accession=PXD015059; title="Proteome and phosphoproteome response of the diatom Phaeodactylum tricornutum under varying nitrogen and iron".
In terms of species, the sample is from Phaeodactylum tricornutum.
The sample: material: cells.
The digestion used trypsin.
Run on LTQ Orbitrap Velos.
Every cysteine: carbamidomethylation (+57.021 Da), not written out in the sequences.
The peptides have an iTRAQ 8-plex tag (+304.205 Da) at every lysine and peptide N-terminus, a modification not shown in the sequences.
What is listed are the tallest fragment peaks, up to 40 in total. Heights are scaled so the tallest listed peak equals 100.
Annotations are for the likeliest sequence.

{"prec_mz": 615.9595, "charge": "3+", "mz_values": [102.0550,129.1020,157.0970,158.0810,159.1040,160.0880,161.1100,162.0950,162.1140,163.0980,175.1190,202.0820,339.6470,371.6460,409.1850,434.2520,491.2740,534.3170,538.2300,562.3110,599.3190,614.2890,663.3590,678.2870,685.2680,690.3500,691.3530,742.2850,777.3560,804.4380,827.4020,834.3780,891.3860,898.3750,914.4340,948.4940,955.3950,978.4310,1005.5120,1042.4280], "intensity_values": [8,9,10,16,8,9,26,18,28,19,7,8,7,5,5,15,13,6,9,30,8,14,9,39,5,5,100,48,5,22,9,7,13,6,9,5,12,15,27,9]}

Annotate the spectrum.
Imm-E 102.06
internal GV-CO 129.10
internal GV 157.10
y1 175.12
internal SGG 202.08
y6-CH4SO 2+ 339.65
y6 2+ 371.65
y3 409.19
b1 434.25
b2 491.27
a3 534.32
y4 538.23
b3 562.31
a4 663.36
y6-CH4SO 678.29
y5 685.27
b4 691.35
y6 742.29
y7-CH4SO 777.36
b5 804.44
y8-CH4SO 834.38
y8 898.38
b7 948.49
y9 955.40
y10-CH4SO 978.43
b8 1005.51
y10 1042.43

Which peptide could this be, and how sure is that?
1) EGAELSGGVGM(+15.99)EM(+15.99)SR [99%]

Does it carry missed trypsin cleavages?
Missed sites: 0.

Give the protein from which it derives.
PX domain-containing protein (PHATRDRAFT_45401, B7FXK1), residues 622 to 636.